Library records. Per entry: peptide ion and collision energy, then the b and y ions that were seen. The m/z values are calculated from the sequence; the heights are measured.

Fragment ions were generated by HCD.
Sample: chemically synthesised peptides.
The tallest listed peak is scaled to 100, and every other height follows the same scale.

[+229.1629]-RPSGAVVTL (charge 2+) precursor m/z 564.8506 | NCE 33
132.102	10	y1
233.150	67	y2
332.218	3	y3
349.711	11	b5++
386.271	8	b1
399.245	53	b6++
448.779	100	b7++
499.303	77	b8++
698.415	7	b5
743.430	1	y8
797.483	32	b6
896.552	27	b7
997.599	4	b8

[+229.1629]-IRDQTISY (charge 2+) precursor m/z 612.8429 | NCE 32
182.081	39	y1
269.113	78	y2
343.254	5	b1
371.724	11	b4++
382.197	3	y3
422.248	56	b5++
478.790	83	b6++
499.355	3	b2
522.306	100	b7++
611.304	9	y5
614.382	32	b3
742.441	4	b4
843.489	17	b5
882.432	4	y7
956.573	22	b6
1043.605	7	b7

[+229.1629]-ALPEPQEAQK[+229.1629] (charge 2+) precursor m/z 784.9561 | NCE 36
301.207	86	b1
376.276	22	y1
414.291	100	b2
465.266	18	y6++
504.334	16	y2
511.344	2	b3
575.371	25	y3
578.314	5	y8++
634.856	7	y9++
640.387	36	b4
704.414	13	y4
832.473	4	y5
865.498	3	b6
929.525	67	y6
994.541	7	b7
1058.568	5	y7
1065.578	4	b8
1155.621	75	y8
1193.636	3	b9
1268.705	10	y9

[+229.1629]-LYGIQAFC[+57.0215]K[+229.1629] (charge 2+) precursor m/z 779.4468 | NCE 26
343.254	100	b1
376.276	26	y1
506.318	50	b2
536.306	35	y2
563.339	27	b3
608.323	8	y8++
676.423	50	b4
683.375	36	y3
754.412	55	y4
804.482	38	b5
875.519	32	b6
882.471	62	y5
995.555	14	y6
1022.587	24	b7
1052.576	65	y7
1182.618	14	b8
1215.639	92	y8

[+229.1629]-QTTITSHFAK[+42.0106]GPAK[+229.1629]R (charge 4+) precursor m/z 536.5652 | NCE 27
175.119	5	y1
428.258	32	y9+++
457.268	20	y10+++
459.276	4	b2
464.301	3	y6++
490.951	21	y11+++
528.646	5	y12+++
537.961	5	b13+++
560.324	25	b3
562.328	4	y13+++
573.353	100	y8++
608.830	4	b9++
641.883	39	y9++
657.047	6	b14+++
673.408	21	b4
685.399	33	y10++
735.923	29	y11++
774.456	9	b5
861.488	18	b6

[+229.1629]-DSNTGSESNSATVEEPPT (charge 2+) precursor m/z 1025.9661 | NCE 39
120.066	1	y1
217.118	96	y2
314.171	100	y3
345.197	12	b1
432.229	4	b2
546.272	9	b3
647.320	7	b4
704.341	7	b5
791.373	9	b6
920.416	13	b7
1007.448	7	b8
1121.491	7	b9
1208.523	6	b10
1279.560	3	b11
1380.608	5	b12
1479.676	1	b13
1608.719	3	b14
1737.761	2	b15